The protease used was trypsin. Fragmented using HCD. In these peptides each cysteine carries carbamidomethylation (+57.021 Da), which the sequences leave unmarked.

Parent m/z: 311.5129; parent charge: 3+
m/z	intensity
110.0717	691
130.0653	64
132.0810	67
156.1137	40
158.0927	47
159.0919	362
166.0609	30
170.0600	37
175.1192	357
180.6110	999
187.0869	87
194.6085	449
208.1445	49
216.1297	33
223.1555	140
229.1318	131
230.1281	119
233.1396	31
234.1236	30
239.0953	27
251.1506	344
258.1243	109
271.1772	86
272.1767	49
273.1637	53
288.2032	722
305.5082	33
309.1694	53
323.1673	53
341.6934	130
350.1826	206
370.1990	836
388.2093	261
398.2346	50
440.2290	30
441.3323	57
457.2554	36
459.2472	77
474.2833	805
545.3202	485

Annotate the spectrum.
ion	m/z
y1	175.1192
y2	288.2032
y3	474.2833
y4	545.3202
y4++	273.1637
y5++	341.6934
y6++	398.2346
b2	251.1506
b3	388.2093
b3++	194.6085
b4	459.2472
b4++	230.1281
b5++	323.1673
y1-NH3	158.0927
y2-NH3	271.1772
y3-NH3	457.2554
y3-NH3++	229.1318
b2-H2O	233.1396
b3-H2O	370.1990
a2	223.1555
prec-H2O+++	305.5082
internal AW	258.1243
Imm-H	110.0717
Imm-W	159.0919

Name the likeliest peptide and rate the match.
HLHAWLR
Confidence in the match: very high